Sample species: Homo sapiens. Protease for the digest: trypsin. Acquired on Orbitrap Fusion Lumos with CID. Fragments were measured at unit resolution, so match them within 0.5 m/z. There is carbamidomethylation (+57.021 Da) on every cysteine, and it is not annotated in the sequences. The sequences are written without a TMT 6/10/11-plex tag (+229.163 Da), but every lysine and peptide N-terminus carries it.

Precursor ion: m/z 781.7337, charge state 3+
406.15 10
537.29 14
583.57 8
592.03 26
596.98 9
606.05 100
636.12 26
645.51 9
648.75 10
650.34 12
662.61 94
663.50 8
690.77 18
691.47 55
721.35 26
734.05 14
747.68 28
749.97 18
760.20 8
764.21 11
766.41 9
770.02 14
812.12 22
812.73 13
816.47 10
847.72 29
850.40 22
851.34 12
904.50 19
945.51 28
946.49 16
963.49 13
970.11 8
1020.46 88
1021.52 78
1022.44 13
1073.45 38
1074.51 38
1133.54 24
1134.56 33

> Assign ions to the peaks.
mz,ion
406.15,y4
537.29,y5
650.34,y6
721.35,y7
850.40,y8
963.49,y9
1020.46,y10
1133.54,y11
636.12,y12(2+)
816.47,b6
1073.45,b8
606.05,b9(2+)
747.68,b12(2+)
847.72,b14(2+)
662.61,b10(2+) or y19(3+)
690.77,b11(2+) or y13-18(2+)
812.12,b13(2+) or y15-18(2+)
945.51,b7 or y9-18
851.34,y8+i

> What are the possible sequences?
  EGAESLEQHLGLEALMSSGR (secure)

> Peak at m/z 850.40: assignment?
The m/z 850.40 peak is y8, meaning the last 8 residues (EALMSSGR), charge 1+.

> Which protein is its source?
Sestrin-2 (SESN2, P58004), residues 56 to 75.